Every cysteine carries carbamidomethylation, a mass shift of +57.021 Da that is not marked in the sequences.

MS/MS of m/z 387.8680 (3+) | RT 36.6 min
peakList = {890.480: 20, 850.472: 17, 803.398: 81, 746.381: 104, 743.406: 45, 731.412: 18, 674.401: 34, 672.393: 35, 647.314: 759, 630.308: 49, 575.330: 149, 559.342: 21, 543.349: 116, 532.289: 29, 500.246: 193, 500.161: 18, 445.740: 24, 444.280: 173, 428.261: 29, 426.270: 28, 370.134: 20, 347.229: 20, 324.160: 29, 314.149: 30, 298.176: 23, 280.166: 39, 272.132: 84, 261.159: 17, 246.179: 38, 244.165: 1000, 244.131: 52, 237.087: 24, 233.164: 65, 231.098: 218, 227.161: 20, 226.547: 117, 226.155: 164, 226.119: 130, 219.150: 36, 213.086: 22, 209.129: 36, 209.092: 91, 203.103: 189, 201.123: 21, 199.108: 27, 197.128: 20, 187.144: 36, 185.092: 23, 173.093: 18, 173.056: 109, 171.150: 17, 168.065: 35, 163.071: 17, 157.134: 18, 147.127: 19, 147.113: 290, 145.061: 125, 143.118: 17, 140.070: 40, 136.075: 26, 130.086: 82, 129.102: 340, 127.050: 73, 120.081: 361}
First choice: DGVFLDRDPK (99%)
Formula: C51H80N14O17; Calculated mass: 1160.5826 Da; Explained intensity: 63%; Backbone bonds with an ion: 8 of 9; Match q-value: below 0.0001; From protein: Amidohydrolase, imidazolonepropionase (Ferpe_0662, H9UB97); Residues: 197-206
Peak identities:
  147.11 y(1)
  244.17 y(2)
  630.31 y(5)
  743.41 y(6)
  890.48 y(7)
  445.74 y(7)++
  173.06 b(2)
  647.31 b(6)
  803.40 b(7)
  129.10 y(1)-H2O
  130.09 y(1)-NH3
  226.16 y(2)-H2O
  145.06 a(2)
  244.13 a(3)
  185.09 int DP-CO
  213.09 int DP
  233.16 int FL-CO
  261.16 int FL
  500.25 int LDRD
  532.29 int FLDR
  120.08 imm F

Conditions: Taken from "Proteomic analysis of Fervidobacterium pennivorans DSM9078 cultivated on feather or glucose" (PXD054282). Origin (species): Fervidobacterium pennivorans DSM 9078. Sample conditions: strain: DSM 9078; genome: CP003260. Digestion enzyme: trypsin. The data come from Orbitrap Exploris 480.